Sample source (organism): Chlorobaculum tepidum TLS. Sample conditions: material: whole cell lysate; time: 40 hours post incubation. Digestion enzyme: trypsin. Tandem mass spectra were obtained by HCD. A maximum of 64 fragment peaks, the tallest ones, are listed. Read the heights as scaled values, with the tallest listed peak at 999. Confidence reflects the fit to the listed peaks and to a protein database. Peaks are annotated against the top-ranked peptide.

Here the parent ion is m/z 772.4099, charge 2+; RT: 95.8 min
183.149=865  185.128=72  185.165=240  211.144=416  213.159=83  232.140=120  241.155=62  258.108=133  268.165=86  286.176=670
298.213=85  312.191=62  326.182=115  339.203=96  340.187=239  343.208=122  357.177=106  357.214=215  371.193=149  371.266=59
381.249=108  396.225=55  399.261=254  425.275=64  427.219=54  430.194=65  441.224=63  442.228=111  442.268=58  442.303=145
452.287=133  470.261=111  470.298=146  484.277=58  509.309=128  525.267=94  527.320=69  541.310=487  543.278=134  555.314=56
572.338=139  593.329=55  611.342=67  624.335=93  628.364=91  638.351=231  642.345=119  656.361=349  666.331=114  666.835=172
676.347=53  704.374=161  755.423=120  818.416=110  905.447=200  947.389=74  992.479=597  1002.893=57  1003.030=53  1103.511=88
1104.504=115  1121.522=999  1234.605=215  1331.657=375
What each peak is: 343.208 (y3+) | 541.310 (y5+) | 704.374 (y6+) | 818.416 (y7+) | 905.447 (y8+) | 992.479 (y9+) | 1121.522 (y10+) | 1234.605 (y11+) | 1331.657 (y12+) | 666.331 (y12++) | 213.159 (b2+) | 326.182 (y3-NH3+) | 1103.511 (y10-H2O+) | 1104.504 (y10-NH3+) | 185.165 (a2+) | 340.187 (internal-PIE) | 427.219 (internal-PIES) | 666.835 (y12++ isotope)
Match: VLPIESSNYPTPAR [0.99]
Formula: C69H110N18O22 | Precursor error: +0.7 ppm | Intensity explained: 41% | Backbone bonds with an ion: 9 of 13 | Observed mass: 1542.805 Da | Residues whose order the peaks leave open: V1-L2, P10-T11, P12-R14